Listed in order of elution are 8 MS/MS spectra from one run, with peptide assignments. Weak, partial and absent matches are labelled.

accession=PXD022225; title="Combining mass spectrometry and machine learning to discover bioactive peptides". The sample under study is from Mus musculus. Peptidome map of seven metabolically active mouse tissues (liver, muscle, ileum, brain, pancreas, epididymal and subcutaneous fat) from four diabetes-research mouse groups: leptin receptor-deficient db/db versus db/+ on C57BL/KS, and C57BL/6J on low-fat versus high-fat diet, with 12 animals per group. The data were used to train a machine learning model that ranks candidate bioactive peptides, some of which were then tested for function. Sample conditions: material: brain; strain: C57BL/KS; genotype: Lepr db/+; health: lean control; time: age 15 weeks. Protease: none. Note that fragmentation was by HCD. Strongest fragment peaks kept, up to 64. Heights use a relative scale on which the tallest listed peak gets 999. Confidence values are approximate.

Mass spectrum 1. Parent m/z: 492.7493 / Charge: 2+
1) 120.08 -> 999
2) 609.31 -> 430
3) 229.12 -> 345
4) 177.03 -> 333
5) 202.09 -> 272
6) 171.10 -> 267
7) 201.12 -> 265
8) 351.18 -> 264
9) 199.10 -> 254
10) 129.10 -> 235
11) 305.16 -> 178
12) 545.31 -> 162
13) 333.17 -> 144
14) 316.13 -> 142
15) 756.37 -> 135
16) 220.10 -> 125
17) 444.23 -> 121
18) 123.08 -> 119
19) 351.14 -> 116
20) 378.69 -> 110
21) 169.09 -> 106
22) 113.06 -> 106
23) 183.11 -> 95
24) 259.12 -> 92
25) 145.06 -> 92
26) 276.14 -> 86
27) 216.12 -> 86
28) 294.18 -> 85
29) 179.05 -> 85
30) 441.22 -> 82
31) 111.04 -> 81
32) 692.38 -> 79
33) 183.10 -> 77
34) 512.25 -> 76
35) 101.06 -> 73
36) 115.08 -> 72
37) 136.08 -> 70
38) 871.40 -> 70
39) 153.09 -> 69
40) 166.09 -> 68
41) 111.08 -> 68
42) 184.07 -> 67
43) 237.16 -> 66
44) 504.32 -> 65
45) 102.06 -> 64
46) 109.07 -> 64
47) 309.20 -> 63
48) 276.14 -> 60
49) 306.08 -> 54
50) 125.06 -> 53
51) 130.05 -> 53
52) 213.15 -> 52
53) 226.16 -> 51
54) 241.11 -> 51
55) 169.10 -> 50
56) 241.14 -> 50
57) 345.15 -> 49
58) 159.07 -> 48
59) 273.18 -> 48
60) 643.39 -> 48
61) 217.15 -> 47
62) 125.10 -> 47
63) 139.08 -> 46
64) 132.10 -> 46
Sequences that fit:
1) LDFPAM(+15.99)KF [99%]
Modifications: oxidation on M6 | Measured neutral mass: 983.484 Da
Fragment assignments:
120.08 → immonium F
166.09 → y1
201.12 → a2
229.12 → b2
294.18 → y2
305.16 → y5^2
316.13 → int PAM(+15.99)
378.69 → y6^2
441.22 → y3
444.23 → int PAM(+15.99)K
512.25 → y4
545.31 → y5-CH4SO
609.31 → y5
692.38 → y6-CH4SO
756.37 → y6
871.40 → y7

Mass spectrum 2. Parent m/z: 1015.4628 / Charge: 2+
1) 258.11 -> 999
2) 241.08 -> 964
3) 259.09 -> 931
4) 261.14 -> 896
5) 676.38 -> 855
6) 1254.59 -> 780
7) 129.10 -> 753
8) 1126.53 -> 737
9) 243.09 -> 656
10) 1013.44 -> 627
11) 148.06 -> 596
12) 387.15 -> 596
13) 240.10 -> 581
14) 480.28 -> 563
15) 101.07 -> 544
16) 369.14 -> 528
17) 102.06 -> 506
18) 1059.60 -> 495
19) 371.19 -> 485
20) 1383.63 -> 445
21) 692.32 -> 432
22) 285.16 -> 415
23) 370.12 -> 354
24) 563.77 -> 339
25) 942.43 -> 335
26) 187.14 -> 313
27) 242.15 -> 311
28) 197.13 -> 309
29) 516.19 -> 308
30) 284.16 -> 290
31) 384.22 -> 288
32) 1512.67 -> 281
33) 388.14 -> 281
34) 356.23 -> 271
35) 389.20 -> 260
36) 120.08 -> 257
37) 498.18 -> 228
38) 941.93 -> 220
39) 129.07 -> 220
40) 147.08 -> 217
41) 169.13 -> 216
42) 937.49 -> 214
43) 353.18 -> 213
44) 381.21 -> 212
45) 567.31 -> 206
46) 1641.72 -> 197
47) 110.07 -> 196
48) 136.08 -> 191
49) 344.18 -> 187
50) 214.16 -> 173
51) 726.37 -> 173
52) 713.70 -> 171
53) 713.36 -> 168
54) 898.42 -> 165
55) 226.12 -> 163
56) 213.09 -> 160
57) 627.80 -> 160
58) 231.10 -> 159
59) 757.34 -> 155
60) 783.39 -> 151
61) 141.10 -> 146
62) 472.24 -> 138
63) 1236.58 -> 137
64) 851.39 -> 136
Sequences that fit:
1) VPSPVSSEDDLQEEEQLE [85%]
2) PVSPVSSEDDLQEEEQLE [10%]
Modifications: none | Measured neutral mass: 2028.911 Da
Fragment assignments (first sequence):
101.07 → immonium Q
102.06 → immonium E
148.06 → y1
169.13 → a2
197.13 → b2
261.14 → y2
284.16 → b3
369.14 → int QEE-H2O
370.12 → int EEE-H2O
371.19 → y3-H2O
381.21 → b4
387.15 → int QEE
388.14 → int EEE
389.20 → y3
480.28 → b5
516.19 → int QEEE
567.31 → b6
783.39 → b8
898.42 → b9
1013.44 → b10
1126.53 → b11
1236.58 → b12-H2O
1254.59 → b12
1383.63 → b13
1512.67 → b14
1641.72 → b15

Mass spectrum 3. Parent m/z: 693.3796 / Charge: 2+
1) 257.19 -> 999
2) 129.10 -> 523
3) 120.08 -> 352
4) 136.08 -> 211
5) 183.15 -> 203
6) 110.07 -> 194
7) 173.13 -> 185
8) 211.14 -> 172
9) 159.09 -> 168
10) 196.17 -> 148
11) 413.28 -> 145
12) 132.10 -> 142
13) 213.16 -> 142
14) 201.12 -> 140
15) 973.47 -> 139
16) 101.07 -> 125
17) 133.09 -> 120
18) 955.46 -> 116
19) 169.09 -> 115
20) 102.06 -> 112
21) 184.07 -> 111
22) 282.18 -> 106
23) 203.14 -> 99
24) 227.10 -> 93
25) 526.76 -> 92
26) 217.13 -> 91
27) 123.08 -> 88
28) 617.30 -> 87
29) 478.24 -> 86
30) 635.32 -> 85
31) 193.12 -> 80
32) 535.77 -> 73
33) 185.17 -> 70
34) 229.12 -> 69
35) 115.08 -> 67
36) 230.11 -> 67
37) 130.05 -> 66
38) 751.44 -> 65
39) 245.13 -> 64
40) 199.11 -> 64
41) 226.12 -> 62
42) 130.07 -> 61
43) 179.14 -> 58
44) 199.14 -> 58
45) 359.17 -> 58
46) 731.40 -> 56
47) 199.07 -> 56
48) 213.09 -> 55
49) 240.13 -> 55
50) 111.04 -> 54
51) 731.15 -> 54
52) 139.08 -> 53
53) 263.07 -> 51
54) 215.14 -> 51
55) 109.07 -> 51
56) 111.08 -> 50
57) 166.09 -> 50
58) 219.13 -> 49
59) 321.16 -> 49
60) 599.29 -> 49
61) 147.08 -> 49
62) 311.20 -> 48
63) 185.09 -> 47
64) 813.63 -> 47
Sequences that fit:
1) EPHGLTPGPSPLAL [90%]
Modifications: none | Measured neutral mass: 1384.745 Da
Fragment assignments:
102.06 → a1
110.07 → immonium H
132.10 → y1
199.11 → a2
203.14 → y2
227.10 → b2
282.18 → int PLA
413.28 → y4
478.24 → b10-H2O^2
526.76 → b11-H2O^2
535.77 → b11^2
617.30 → b6-H2O
635.32 → b6
751.44 → y8
955.46 → b10-H2O
973.47 → b10

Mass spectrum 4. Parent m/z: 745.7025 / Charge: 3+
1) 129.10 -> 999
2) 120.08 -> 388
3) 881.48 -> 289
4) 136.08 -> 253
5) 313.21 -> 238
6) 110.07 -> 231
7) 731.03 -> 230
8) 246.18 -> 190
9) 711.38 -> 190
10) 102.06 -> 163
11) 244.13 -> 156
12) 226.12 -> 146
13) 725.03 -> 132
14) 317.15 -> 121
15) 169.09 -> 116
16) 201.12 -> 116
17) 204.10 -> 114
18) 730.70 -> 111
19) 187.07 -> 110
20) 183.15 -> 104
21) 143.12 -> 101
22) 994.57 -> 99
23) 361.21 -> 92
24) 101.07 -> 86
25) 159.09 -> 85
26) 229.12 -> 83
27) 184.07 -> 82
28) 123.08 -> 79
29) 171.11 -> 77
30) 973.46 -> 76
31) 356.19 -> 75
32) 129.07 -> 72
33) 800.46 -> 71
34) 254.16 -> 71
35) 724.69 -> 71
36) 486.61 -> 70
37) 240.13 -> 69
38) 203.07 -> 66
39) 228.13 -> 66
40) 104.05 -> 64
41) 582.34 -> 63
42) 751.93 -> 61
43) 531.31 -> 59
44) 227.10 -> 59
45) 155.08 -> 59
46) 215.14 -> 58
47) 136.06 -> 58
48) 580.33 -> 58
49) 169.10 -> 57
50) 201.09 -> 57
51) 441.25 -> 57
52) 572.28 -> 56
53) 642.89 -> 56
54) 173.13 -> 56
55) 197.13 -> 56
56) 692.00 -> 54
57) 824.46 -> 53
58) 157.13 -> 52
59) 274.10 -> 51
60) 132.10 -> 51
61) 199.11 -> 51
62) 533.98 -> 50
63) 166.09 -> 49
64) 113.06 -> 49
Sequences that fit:
1) TTDDEQYITSVTGLQNLSIH [60%]
Measured neutral mass: 2234.086 Da
Fragment assignments:
101.07 → immonium Q
102.06 → immonium E
110.07 → immonium H
136.08 → immonium Y
356.19 → y3
441.25 → y8^2
711.38 → y6
824.46 → y7
881.48 → y8

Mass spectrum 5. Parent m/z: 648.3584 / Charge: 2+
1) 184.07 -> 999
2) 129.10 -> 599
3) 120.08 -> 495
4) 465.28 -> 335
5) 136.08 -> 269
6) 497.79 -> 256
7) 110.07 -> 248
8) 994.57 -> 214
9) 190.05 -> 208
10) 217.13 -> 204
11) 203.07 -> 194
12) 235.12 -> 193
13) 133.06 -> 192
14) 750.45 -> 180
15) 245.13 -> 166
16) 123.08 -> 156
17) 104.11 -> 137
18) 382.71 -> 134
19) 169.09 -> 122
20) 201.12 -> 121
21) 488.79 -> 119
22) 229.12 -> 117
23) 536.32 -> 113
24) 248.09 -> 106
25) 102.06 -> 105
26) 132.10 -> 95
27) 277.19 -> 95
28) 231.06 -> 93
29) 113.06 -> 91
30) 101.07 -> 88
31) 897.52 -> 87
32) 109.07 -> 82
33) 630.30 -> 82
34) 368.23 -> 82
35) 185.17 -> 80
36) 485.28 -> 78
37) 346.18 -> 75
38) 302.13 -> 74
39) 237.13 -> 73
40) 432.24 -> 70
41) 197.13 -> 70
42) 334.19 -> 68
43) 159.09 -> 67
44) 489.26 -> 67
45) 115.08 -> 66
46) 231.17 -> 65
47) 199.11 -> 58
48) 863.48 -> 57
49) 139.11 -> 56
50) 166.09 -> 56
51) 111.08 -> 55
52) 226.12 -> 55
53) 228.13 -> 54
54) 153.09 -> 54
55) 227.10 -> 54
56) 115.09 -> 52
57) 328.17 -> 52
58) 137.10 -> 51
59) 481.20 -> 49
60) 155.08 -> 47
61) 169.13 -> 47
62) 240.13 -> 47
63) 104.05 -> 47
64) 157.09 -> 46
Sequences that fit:
1) SDVPFTLAPHVL [99%]
Modifications: none | Measured neutral mass: 1294.702 Da
Fragment assignments:
110.07 → immonium H
120.08 → immonium F
132.10 → y1
203.07 → b2
231.17 → y2
302.13 → b3
328.17 → int PFT-H2O
334.19 → int PHV
346.18 → int PFT
368.23 → y3
465.28 → y4
488.79 → y9-H2O^2
497.79 → y9^2
536.32 → y5
750.45 → y7
897.52 → y8
994.57 → y9

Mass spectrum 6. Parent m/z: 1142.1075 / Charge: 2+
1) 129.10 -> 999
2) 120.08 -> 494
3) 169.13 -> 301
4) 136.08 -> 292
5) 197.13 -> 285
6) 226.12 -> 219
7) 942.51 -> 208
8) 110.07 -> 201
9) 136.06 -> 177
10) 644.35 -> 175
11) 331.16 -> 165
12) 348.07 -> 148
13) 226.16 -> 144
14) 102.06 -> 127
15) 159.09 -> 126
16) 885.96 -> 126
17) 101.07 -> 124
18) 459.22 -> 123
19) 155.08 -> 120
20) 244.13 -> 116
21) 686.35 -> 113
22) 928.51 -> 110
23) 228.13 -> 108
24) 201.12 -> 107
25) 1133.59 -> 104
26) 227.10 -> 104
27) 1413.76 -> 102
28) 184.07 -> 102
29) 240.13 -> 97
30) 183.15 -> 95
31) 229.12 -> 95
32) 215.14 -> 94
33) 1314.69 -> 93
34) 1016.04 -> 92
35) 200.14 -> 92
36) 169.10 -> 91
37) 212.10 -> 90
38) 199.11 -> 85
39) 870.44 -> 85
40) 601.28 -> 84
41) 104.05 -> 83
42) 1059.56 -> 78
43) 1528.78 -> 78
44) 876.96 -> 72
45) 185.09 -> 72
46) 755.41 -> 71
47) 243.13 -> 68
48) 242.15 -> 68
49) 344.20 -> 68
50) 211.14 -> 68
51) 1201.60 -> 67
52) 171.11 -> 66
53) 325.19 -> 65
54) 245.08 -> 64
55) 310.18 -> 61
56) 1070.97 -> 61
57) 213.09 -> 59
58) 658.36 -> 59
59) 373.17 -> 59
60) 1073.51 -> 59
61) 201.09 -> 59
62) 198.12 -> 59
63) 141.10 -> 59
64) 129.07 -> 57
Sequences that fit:
1) PVFDNLMQQKLVDKNIFSF [90%]
Modifications: none | Measured neutral mass: 2282.200 Da
Fragment assignments:
101.07 → immonium Q
104.05 → immonium M
120.08 → immonium F
169.13 → a2
197.13 → b2
344.20 → b3
459.22 → b4
658.36 → a6
686.35 → b6
755.41 → y6
870.44 → y7
876.96 → b15-H2O^2
885.96 → b15^2
942.51 → b16^2
1016.04 → b17^2
1059.56 → b18^2
1073.51 → b9
1133.59 → prec-NH3^2
1201.60 → b10
1314.69 → b11
1413.76 → b12
1528.78 → b13

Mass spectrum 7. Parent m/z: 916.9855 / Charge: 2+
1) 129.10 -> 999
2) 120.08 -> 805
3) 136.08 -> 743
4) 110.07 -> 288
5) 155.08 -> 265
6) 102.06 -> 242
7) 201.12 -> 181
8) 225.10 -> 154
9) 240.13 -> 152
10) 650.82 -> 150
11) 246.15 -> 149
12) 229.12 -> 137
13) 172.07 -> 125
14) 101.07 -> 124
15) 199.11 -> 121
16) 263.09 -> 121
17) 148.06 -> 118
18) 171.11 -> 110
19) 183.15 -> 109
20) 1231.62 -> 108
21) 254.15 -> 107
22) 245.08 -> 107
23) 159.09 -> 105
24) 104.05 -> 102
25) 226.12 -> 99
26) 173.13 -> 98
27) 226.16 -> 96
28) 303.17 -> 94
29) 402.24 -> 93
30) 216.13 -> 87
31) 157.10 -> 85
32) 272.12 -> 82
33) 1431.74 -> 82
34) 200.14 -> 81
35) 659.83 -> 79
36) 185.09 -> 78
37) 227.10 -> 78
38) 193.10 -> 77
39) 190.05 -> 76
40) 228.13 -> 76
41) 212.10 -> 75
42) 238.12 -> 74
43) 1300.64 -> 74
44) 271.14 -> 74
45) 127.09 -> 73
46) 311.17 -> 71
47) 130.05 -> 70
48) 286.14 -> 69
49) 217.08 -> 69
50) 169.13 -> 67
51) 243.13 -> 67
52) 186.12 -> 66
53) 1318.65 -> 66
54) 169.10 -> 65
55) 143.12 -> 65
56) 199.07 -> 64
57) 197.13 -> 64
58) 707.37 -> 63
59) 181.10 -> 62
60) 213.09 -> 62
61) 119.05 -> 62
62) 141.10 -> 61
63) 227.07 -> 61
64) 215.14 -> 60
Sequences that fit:
1) SKGLGSDLDSSLASLVGNL [90%]
Modifications: none | Measured neutral mass: 1831.956 Da
Fragment assignments:
199.11 → b2-NH3
216.13 → b2
228.13 → y2-H2O
229.12 → y2-NH3
246.15 → y2
286.14 → y3-NH3
303.17 → y3
402.24 → y4
650.82 → b14-H2O^2
659.83 → b14^2
707.37 → b15-H2O^2
1231.62 → b13
1300.64 → b14-H2O
1318.65 → b14
1431.74 → b15

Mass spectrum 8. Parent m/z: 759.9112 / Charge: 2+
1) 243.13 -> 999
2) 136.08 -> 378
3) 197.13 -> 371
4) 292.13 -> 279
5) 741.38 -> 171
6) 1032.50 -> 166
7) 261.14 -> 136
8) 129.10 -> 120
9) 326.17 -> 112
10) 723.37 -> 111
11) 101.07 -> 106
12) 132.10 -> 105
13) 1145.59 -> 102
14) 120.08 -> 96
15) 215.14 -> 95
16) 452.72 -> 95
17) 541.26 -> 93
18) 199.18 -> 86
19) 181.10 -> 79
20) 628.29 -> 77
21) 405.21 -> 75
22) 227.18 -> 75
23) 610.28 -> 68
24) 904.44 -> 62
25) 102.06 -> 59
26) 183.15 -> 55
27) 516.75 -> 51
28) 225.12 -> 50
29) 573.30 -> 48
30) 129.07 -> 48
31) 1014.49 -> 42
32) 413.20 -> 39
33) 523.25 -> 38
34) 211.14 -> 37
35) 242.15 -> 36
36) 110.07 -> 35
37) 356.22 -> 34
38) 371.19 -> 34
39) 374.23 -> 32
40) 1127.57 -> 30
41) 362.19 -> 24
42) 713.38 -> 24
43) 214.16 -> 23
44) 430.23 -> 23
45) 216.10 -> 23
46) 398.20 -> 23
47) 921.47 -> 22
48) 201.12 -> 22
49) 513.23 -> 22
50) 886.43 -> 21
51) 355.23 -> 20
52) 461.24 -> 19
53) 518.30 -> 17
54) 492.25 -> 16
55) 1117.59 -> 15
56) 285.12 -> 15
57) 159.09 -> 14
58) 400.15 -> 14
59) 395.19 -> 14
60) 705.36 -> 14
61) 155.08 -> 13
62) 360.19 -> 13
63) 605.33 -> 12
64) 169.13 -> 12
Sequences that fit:
1) PLDSQSIYQLIEI [99%]
Modifications: none | Measured neutral mass: 1517.808 Da
Fragment assignments:
101.07 → immonium Q
102.06 → immonium E
132.10 → y1
136.08 → immonium Y
183.15 → a2
199.18 → int LI-CO
201.12 → int SI
211.14 → b2
214.16 → int QL-CO
216.10 → int SQ
227.18 → int LI
242.15 → int QL
243.13 → y2-H2O
261.14 → y2
292.13 → int YQ
326.17 → b3
355.23 → int QLI
356.22 → y3-H2O
374.23 → y3
395.19 → b4-H2O
405.21 → int IYQ
413.20 → b4
492.25 → int QSIY
518.30 → int IYQL
523.25 → b5-H2O
541.26 → b5
610.28 → b6-H2O
628.29 → b6
713.38 → a7
723.37 → b7-H2O
741.38 → b7
886.43 → b8-H2O
904.44 → b8
1014.49 → b9-H2O
1032.50 → b9
1117.59 → a10
1127.57 → b10-H2O
1145.59 → b10